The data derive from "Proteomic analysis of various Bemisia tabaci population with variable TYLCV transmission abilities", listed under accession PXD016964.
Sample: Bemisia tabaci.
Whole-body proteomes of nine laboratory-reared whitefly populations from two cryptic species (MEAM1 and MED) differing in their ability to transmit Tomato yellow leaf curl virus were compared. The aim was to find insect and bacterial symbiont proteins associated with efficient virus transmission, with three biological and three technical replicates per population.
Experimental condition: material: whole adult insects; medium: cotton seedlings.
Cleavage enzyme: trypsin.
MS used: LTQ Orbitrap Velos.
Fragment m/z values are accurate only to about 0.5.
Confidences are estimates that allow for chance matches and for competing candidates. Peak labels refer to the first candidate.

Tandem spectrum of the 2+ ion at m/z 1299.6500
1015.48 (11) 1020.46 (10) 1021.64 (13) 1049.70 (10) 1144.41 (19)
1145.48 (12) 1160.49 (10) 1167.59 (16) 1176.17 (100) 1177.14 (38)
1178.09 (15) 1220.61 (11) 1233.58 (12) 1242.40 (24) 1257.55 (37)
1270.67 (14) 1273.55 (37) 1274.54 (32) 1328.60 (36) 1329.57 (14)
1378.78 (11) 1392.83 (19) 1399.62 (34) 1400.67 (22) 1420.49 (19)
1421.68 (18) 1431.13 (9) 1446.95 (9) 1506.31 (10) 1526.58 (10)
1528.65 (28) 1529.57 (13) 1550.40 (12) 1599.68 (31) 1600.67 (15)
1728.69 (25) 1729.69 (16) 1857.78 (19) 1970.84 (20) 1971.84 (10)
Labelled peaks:
1015.48,y8
1144.41,y9
1257.55,y10
1328.60,y11
1399.62,y12
1528.65,y13
1599.68,y14
1728.69,y15
1857.78,y16
1970.84,y17
1021.64,y18^2+
1145.48,y9 13C
1329.57,y11 13C
1400.67,y12 13C
1529.57,y13 13C
1600.67,y14 13C
1729.69,y15 13C
1971.84,y17 13C
Top hit: DELQAALEEAEAALEQEENKVLR (confidence 99%)
Modifications: none; Chemical formula: C109H180N30O43; Calculated mass: 2597.2821 Da; Bonds covered: 11 of 22; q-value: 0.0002; Species: Bemisia tabaci